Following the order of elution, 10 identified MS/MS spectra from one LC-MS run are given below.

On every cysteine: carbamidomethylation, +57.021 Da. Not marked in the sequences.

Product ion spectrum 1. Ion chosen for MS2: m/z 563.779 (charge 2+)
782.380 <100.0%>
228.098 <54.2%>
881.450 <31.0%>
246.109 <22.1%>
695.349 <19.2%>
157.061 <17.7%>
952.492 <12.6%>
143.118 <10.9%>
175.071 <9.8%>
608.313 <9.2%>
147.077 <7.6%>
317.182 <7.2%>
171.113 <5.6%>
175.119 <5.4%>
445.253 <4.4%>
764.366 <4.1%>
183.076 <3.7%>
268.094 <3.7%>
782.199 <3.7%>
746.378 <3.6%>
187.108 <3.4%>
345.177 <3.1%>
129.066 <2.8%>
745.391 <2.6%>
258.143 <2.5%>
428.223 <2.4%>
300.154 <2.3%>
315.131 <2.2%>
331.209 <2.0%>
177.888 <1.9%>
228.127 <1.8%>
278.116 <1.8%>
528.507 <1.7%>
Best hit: SSAVSSYNGVR [0.99]
Formula: C46H75N15O18; Calculated monoisotopic mass: 1125.5415 Da; Explained intensity: 92%
Fragment ions:
- 782.380: y7
- 228.098: b3-H2O
- 881.450: y8
- 246.109: b3
- 695.349: y6
- 157.061: b2-H2O
- 952.492: y9
- 143.118: internal-AV-CO
- 175.071: b2
- 608.313: y5
- 147.077: a2
- 317.182: a4
- 171.113: internal-AV
- 175.119: y1
- 445.253: y4
- 764.366: y7-H2O
- 187.108: internal-VS
- 345.177: b4
- 258.143: internal-SAV
- 428.223: y4-NH3
- 331.209: y3
- 278.116: internal-YN

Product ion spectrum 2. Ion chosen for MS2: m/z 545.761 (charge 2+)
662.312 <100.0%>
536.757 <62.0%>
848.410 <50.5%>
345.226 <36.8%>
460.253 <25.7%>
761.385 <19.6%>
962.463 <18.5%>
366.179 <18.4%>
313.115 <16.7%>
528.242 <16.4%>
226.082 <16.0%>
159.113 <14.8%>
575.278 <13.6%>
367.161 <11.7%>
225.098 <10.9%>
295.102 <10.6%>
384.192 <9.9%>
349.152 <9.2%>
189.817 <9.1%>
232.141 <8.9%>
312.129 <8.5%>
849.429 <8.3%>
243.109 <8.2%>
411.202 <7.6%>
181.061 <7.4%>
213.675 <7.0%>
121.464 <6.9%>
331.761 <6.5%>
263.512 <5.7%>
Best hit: QNSVSDDLGR [0.99]
Formula: C42H71N15O19; Calculated monoisotopic mass: 1089.5051 Da; Explained intensity: 74%
Fragment ions:
- 662.312: y6
- 536.757: precursor-H2O++
- 848.410: y8
- 345.226: y3
- 460.253: y4
- 761.385: y7
- 962.463: y9
- 313.115: b3-NH3
- 226.082: b2-NH3
- 575.278: y5
- 225.098: b2-H2O
- 232.141: y2
- 312.129: b3-H2O
- 243.109: b2
- 411.202: b4-H2O

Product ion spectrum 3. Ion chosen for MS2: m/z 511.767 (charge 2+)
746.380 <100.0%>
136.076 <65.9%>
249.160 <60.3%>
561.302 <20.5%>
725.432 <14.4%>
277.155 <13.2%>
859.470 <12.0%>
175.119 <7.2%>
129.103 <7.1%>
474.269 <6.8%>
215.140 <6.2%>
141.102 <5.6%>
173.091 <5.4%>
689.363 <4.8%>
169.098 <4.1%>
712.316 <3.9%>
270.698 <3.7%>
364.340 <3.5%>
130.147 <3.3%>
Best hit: YLGQSGIER [0.99]
Formula: C44H71N13O15; Calculated monoisotopic mass: 1021.5193 Da; Explained intensity: 84%
Fragment ions:
- 746.380: y7
- 136.076: imm Y
- 249.160: a2
- 561.302: y5
- 277.155: b2
- 859.470: y8
- 175.119: y1
- 474.269: y4
- 689.363: y6

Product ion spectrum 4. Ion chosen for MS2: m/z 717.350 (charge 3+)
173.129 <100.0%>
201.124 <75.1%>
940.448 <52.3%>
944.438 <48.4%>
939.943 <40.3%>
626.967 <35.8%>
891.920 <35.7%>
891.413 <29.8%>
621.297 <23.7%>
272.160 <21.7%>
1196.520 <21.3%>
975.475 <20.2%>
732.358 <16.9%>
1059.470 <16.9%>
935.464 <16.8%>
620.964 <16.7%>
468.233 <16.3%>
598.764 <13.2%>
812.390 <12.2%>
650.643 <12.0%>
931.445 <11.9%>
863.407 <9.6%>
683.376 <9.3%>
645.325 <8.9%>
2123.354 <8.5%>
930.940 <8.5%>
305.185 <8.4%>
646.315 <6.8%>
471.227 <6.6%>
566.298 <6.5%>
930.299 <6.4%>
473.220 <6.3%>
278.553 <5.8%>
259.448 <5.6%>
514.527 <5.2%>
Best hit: TVAPGTGGTLVHDPDSPQDASK [0.90]
Formula: C90H144N26O35; Calculated monoisotopic mass: 2149.0287 Da; Explained intensity: 79%
Fragment ions:
- 173.129: a2
- 201.124: b2
- 940.448: y19++ M+1
- 944.438: y9
- 939.943: y19++
- 626.967: y19+++
- 891.920: y18++ M+1
- 891.413: y18++
- 272.160: b3
- 1196.520: y11
- 975.475: y20++
- 732.358: y7
- 1059.470: y10
- 598.764: y11++
- 812.390: y16++
- 931.445: y19-NH3++
- 645.325: y6
- 930.940: y19-H2O++
- 305.185: y3
- 566.298: b7-H2O

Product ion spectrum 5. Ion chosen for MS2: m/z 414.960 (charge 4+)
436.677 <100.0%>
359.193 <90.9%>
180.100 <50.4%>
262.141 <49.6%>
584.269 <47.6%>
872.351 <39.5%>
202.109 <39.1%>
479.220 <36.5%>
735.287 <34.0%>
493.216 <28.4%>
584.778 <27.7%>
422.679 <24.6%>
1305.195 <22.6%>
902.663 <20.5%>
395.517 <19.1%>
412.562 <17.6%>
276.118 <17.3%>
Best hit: [Gln->pyro-Glu]-QGEHYHHILSLPDK [0.90]
Formula: C75H109N21O22; Calculated monoisotopic mass: 1655.8056 Da; Explained intensity: 66%
Fragment ions:
- 436.677: b7++
- 359.193: y3
- 180.100: y3++
- 262.141: y2
- 584.269: b10-H2O++
- 872.351: b7
- 735.287: b6
- 493.216: b8++

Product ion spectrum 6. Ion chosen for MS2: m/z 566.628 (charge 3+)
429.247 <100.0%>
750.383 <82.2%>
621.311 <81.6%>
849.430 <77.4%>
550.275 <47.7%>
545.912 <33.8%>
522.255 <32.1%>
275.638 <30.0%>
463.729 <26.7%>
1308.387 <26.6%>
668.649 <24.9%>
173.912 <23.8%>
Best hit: HAGQVGALDVGYTPGAGK [0.90]
Formula: C74H116N22O24; Calculated monoisotopic mass: 1696.8533 Da; Explained intensity: 71%
Fragment ions:
- 429.247: y5
- 750.383: y8
- 621.311: b7
- 849.430: b9
- 550.275: b6
- 275.638: b6++

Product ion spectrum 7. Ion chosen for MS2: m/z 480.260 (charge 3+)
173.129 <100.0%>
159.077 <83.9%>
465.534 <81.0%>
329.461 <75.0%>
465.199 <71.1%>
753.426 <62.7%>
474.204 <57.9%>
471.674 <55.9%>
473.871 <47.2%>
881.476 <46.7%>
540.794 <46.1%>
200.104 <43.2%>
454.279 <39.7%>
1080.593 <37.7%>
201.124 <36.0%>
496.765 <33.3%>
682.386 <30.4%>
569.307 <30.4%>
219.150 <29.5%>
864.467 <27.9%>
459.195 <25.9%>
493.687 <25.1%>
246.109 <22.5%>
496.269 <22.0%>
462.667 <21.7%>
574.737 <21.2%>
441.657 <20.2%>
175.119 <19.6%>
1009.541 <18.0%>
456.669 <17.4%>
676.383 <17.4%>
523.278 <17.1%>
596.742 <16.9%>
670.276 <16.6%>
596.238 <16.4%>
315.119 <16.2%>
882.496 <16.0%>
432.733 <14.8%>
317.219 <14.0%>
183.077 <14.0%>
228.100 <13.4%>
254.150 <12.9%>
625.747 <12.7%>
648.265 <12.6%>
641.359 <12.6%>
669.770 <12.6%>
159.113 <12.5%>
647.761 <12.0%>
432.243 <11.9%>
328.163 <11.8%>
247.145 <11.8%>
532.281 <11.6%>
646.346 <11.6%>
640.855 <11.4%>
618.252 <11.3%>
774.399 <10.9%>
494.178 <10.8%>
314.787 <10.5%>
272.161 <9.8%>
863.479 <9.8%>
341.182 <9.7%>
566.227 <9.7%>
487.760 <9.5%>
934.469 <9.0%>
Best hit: SASIAQQALDHGIK [0.99]
Formula: C61H103N19O21; Calculated monoisotopic mass: 1437.7576 Da; Explained intensity: 39%
Fragment ions:
- 159.077: b2
- 753.426: y7
- 881.476: y8
- 540.794: y10++
- 454.279: y4
- 1080.593: y10
- 496.765: y9-NH3++
- 682.386: y6
- 569.307: y5
- 864.467: y8-NH3
- 246.109: b3
- 496.269: y9-H2O++
- 1009.541: y9
- 432.733: y8-NH3++
- 317.219: y3
- 228.100: b3-H2O
- 254.150: internal-ASI-H2O
- 641.359: y12++ M+1
- 159.113: y3++
- 432.243: y8-H2O++
- 328.163: internal-AQQ
- 532.281: y10-NH3++
- 640.855: y12++
- 272.161: internal-ASI
- 863.479: y8-H2O
- 341.182: b4-H2O

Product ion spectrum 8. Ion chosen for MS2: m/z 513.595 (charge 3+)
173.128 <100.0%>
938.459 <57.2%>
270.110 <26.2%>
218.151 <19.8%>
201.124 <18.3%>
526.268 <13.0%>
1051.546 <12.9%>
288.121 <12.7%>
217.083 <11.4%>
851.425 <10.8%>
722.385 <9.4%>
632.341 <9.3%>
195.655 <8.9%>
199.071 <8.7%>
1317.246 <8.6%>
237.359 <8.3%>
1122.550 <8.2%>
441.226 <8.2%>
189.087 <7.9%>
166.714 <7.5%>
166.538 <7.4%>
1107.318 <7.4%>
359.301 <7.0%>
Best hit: SLDTAISEGFKGDAK [0.90]
Formula: C66H107N17O25; Calculated monoisotopic mass: 1537.7624 Da; Explained intensity: 76%
Fragment ions:
- 173.128: a2
- 938.459: y9
- 270.110: internal-DTA-H2O
- 218.151: y2
- 201.124: b2
- 1051.546: y10
- 288.121: internal-DTA
- 217.083: internal-DT
- 851.425: y8
- 722.385: y7
- 199.071: internal-DT-H2O
- 189.087: internal-DT-CO

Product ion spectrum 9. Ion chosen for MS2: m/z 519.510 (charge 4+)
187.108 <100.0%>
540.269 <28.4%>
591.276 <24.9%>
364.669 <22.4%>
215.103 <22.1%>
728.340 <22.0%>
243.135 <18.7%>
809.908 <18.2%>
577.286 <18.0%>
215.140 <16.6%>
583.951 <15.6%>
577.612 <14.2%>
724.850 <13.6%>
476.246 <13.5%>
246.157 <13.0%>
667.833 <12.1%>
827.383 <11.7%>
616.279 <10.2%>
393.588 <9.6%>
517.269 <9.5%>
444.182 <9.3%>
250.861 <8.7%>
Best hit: DVIEAVNHAEGIVHDTEAR [0.90]
Formula: C87H139N27O32; Calculated monoisotopic mass: 2074.0079 Da; Explained intensity: 75%
Fragment ions:
- 187.108: a2
- 540.269: y15+++
- 591.276: y5
- 364.669: y6++
- 215.103: b2
- 728.340: y6
- 243.135: internal-IE
- 809.908: y15++
- 215.140: internal-IE-CO
- 724.850: y13++
- 476.246: y4
- 246.157: y2
- 667.833: y12++

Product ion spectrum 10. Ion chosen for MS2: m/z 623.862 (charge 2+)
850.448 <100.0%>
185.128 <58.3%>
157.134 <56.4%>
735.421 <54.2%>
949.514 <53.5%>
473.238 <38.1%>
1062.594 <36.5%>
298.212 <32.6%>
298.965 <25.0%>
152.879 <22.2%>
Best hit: ALLVDGLNYIR [0.90]
Formula: C57H95N15O16; Calculated monoisotopic mass: 1245.7081 Da; Explained intensity: 82%
Fragment ions:
- 850.448: y7
- 185.128: b2
- 157.134: a2
- 735.421: y6
- 949.514: y8
- 1062.594: y9
- 298.212: b3

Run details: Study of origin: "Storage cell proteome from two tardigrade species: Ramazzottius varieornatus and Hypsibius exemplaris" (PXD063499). The study covers Ramazzottius varieornatus and Hypsibius exemplaris. Two tardigrade species with different desiccation tolerance were compared by proteomics of their isolated storage cells, aiming to identify protein differences that could explain the tolerance disparity. Storage cells were isolated from starved adult animals of each species. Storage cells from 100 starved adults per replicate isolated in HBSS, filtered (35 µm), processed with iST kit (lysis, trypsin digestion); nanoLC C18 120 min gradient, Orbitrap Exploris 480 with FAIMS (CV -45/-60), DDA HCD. Recorded for this sample: material: storage cells; treatment: starved 48 h. The protease used was trypsin. Instrument used: Orbitrap Exploris 480. Fragmentation used: HCD.